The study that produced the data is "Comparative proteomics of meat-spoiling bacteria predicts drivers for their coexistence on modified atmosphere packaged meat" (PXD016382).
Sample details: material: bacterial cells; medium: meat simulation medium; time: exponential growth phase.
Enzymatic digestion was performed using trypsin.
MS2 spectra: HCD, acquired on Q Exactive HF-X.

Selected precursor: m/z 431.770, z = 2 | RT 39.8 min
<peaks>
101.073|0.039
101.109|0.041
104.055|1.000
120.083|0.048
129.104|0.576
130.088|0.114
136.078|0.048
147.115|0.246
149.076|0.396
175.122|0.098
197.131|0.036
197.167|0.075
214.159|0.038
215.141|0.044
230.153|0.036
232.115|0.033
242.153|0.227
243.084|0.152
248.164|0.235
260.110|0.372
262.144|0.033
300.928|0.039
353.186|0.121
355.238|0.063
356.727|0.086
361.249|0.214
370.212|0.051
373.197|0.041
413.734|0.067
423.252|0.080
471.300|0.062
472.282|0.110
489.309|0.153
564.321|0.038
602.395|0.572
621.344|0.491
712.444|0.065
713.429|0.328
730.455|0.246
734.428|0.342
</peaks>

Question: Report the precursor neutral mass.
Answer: Applying (m/z − 1.00728) × 2 yields 861.525 Da.

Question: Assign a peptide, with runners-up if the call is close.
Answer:
- KLGFLER [very likely]

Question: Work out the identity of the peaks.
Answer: 175.122 = y1 | 564.321 = y4 | 621.344 = y5 | 734.428 = y6 | 101.109 = a1 | 423.252 = precursor-NH3++ | 120.083 = imm(F)

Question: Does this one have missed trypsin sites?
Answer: Yes; the enzyme missed 1, after K1.

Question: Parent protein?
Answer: Tagatose 1,6-diphosphate aldolase (lacD, A0AAW9JLI2, Carnobacterium maltaromaticum), residues 146 to 152.

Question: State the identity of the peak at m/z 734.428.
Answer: You are looking at y6 at m/z 734.428, which corresponds to the last 6 residues (LGFLER), charge 1+.